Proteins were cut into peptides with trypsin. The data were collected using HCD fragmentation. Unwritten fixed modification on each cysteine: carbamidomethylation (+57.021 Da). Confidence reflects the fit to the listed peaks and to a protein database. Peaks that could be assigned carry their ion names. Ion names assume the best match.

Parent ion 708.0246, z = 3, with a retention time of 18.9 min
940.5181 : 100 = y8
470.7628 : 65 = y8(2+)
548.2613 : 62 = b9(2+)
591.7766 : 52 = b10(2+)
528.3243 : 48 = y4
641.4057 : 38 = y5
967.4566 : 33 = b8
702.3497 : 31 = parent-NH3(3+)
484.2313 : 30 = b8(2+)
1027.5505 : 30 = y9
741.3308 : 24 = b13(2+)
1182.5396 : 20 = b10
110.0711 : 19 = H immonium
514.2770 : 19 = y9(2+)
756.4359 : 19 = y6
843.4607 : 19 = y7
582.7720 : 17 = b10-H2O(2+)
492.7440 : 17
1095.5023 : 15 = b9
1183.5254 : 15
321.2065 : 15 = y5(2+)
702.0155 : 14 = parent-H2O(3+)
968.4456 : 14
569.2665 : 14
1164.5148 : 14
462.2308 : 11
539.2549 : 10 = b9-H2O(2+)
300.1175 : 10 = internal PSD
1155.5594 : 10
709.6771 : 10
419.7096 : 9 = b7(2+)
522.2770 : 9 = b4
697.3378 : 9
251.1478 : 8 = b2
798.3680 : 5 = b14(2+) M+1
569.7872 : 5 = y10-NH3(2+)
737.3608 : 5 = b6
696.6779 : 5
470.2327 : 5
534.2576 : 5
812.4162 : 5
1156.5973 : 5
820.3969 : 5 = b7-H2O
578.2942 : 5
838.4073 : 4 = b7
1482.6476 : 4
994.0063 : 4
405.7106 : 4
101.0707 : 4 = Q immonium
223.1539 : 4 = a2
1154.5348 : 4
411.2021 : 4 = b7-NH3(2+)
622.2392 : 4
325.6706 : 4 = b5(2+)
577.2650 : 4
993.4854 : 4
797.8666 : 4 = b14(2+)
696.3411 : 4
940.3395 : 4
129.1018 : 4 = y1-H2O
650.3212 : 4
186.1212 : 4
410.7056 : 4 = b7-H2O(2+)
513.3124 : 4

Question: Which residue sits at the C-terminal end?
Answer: Lysine [K].

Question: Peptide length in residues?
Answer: The peptide has 18 residues.

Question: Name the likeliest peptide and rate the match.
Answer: HLRDQSTEQSPSDLPQRK (almost certain)